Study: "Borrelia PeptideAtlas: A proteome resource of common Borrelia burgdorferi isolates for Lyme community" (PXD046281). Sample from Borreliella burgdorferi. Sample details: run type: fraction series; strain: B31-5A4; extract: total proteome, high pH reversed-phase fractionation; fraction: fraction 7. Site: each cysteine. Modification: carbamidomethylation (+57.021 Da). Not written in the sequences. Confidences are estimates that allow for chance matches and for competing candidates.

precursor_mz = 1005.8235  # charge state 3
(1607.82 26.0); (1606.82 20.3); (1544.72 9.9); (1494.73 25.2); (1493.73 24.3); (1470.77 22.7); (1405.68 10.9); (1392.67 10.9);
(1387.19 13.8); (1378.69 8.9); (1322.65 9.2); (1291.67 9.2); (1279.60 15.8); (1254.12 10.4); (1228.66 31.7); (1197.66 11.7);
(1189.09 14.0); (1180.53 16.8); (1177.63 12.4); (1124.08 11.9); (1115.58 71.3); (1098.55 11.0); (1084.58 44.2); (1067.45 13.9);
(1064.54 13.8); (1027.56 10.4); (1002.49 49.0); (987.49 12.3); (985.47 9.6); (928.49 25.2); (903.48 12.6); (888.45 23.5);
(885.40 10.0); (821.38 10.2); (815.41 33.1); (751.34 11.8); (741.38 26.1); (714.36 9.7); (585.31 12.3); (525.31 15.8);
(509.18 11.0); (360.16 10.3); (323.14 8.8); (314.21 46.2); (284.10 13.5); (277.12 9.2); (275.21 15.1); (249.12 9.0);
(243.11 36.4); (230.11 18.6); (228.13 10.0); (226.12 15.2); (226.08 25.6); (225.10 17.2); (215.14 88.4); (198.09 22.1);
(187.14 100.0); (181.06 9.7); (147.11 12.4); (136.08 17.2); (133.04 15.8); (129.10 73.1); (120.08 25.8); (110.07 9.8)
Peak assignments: none made
Interpretation: no peptide assigned
Neutral mass: 3014.449 Da